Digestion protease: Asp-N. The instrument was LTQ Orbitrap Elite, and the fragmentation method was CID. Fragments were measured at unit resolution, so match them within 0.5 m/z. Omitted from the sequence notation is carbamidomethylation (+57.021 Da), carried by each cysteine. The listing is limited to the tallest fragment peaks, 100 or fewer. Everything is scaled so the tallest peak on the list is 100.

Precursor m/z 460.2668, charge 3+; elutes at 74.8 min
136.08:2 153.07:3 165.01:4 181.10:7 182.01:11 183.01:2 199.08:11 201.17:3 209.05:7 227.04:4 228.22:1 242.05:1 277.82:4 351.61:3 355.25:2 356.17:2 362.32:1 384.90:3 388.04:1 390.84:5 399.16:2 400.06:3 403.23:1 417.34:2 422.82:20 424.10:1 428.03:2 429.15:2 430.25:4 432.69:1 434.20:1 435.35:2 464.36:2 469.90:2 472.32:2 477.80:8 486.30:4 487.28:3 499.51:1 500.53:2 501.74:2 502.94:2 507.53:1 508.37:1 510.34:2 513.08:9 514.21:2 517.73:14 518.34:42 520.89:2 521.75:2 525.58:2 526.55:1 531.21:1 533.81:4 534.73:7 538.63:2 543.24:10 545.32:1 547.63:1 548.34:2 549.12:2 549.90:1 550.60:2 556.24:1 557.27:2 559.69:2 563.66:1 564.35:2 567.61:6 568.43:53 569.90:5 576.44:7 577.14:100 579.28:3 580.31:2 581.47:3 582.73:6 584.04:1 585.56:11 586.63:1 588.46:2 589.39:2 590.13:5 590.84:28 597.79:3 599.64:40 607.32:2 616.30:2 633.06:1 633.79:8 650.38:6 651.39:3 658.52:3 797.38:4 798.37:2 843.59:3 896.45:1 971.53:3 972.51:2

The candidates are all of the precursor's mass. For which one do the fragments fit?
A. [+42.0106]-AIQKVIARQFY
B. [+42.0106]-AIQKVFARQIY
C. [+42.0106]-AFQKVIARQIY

B fits best.

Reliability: high
Fragment assignments: 577.14 = y9++ | 599.64 = b10++ | 590.84 = b10-NH3++ or b10-H2O++ | 422.82 = y10+++ | 182.01 = y1 | 199.08 = a2 | 543.24 = b9++ | 513.08 = y8++ | 209.05 = b2-H2O | 650.38 = y5 | 797.38 = y6 | 227.04 = b2 | 579.28 = y4 | 651.39 = y5 iso1 | 798.37 = y6 iso1 | 355.25 = b3 | 136.08 = imm. Y | 399.16 = y6++ | 580.31 = y4 iso1